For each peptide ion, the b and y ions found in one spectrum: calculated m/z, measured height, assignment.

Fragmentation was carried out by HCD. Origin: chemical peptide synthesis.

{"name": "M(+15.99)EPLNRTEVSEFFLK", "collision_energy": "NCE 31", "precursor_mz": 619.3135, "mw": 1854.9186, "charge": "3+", "Mz": [147.113, 260.197, 277.085, 374.138, 407.265, 494.232, 543.766, 554.334, 628.338, 651.803, 683.376, 685.359, 741.901, 770.408, 790.428, 854.949, 869.477, 998.519, 1099.567, 1302.599], "h": [11, 8, 12, 1, 3, 1, 1, 3, 3, 2, 2, 7, 8, 5, 100, 6, 3, 1, 1, 1], "ion": ["y1", "y2", "b2", "b3", "y3", "b8 2+", "b9 2+", "y4", "y10 2+", "b11 2+", "y5", "y11 2+", "y12 2+", "y6", "y13 2+", "y14 2+", "y7", "y8", "y9", "b11"]}

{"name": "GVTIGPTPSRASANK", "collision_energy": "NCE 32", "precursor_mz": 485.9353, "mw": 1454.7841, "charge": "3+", "Mz": [147.113, 157.097, 258.145, 261.156, 332.193, 371.229, 415.728, 419.225, 428.250, 466.251, 490.262, 514.778, 543.289, 599.831, 646.363, 650.354, 655.347, 733.395, 830.448, 931.496, 1028.548, 1085.570], "h": [5, 13, 15, 4, 1, 1, 17, 1, 1, 3, 1, 20, 100, 14, 1, 12, 1, 1, 24, 4, 2, 6], "ion": ["y1", "b2", "b3", "y2", "y3", "b4", "y8 2+", "y4", "b5", "y9 2+", "y5", "y10 2+", "y11 2+", "y12 2+", "y6", "y13 2+", "b14 2+", "y7", "y8", "y9", "y10", "y11"]}

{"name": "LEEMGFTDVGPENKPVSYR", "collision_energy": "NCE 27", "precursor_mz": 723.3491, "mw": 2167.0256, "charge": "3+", "Mz": [175.119, 243.134, 311.171, 372.177, 425.214, 503.217, 545.288, 573.799, 621.336, 623.333, 680.846, 731.370, 749.430, 804.904, 833.415, 863.473, 898.935, 963.457, 992.516, 1027.978, 1089.569, 1146.590, 1176.524, 1245.659, 1461.733], "h": [12, 88, 3, 41, 7, 5, 12, 29, 40, 32, 18, 48, 5, 28, 100, 8, 62, 100, 4, 21, 18, 41, 4, 9, 5], "ion": ["y1", "b2", "y5 2+", "b3", "y3", "b4", "y9 2+", "y10 2+", "y5", "y11 2+", "y12 2+", "y13 2+", "y6", "y14 2+", "y15 2+", "y7", "y16 2+", "y17 2+", "y8", "y18 2+", "y9", "y10", "b11", "y11", "y13"]}

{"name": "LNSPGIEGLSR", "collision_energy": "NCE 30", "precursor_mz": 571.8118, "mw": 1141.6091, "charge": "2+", "Mz": [175.119, 228.134, 262.151, 315.166, 412.219, 414.732, 432.257, 458.248, 561.299, 674.383, 731.405, 828.457, 915.489, 1029.532], "h": [24, 82, 9, 41, 4, 96, 24, 65, 48, 15, 39, 100, 53, 10], "ion": ["y1", "b2", "y2", "b3", "b4", "y8 2+", "y4", "y9 2+", "y5", "y6", "y7", "y8", "y9", "y10"]}

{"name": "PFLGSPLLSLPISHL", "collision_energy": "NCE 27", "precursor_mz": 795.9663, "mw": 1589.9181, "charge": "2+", "Mz": [245.128, 269.161, 356.193, 358.213, 415.234, 469.277, 502.266, 545.337, 566.330, 588.853, 599.319, 673.906, 679.414, 712.403, 730.419, 747.440, 766.446, 825.487, 879.530, 912.519, 992.614, 1025.603, 1089.667, 1122.656, 1176.699, 1233.720, 1235.740, 1322.772, 1346.804, 1493.873], "h": [66, 18, 25, 32, 12, 2, 48, 9, 69, 2, 3, 9, 16, 11, 12, 6, 36, 14, 19, 6, 6, 10, 100, 1, 17, 42, 6, 4, 27, 3], "ion": ["b2", "y2", "y3", "b3", "b4", "y4", "b5", "y10 2+", "y5", "y11 2+", "b6", "y13 2+", "y6", "b7", "b14 2+", "y14 2+", "y7", "b8", "y8", "b9", "y9", "b10", "y10", "b11", "y11", "y12", "b12", "b13", "y13", "y14"]}

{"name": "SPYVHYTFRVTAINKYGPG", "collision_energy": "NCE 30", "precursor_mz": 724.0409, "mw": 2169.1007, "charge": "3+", "Mz": [173.092, 185.092, 230.114, 348.155, 393.177, 447.224, 584.283, 635.315, 712.388, 748.399, 768.404, 793.920, 862.449, 911.984, 993.515, 999.515], "h": [100, 47, 50, 77, 11, 23, 12, 10, 32, 14, 9, 47, 99, 28, 16, 12], "ion": ["y2", "b2", "y3", "b3", "y4", "b4", "b5", "y6", "y13 2+", "y7", "b13 2+", "y14 2+", "y15 2+", "y16 2+", "y17 2+", "b17 2+"]}

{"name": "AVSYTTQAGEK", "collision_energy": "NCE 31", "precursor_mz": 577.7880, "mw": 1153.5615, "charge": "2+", "Mz": [147.113, 171.113, 258.145, 276.155, 333.177, 404.214, 532.273, 633.320, 734.368, 897.431, 984.463], "h": [19, 44, 15, 5, 5, 11, 7, 26, 51, 25, 100], "ion": ["y1", "b2", "b3", "y2", "y3", "y4", "y5", "y6", "y7", "y8", "y9"]}